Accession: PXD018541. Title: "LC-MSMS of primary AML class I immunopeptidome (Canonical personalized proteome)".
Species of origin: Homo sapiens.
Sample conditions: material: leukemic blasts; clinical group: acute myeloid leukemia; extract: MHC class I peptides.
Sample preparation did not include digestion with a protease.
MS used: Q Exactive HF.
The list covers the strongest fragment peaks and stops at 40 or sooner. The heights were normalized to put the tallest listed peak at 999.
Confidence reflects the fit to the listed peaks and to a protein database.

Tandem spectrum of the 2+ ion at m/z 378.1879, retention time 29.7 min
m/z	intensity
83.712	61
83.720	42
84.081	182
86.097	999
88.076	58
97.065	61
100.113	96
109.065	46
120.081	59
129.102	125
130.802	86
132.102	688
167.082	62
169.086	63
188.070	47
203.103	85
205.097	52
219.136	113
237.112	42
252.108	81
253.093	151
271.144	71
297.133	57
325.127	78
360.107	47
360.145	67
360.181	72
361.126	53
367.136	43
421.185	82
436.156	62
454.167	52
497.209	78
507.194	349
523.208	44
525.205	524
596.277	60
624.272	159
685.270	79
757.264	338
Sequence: DHGGSAVL
Confidence: 99%
Alternatives: none close
Modifications: none
Formula: C31H50N10O12
Error: +0.4 ppm
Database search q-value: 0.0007
Precursor neutral mass: 754.361 Da
Residues the ladder does not order: D1-H2
Ion assignments: [(132.10, "y1"), (253.09, "b2"), (367.14, "b4"), (454.17, "b5"), (525.21, "b6"), (624.27, "b7"), (436.16, "b5-H2O"), (507.19, "b6-H2O"), (497.21, "a6"), (596.28, "a7"), (252.11, "internal HGG"), (86.10, "imm L/I")]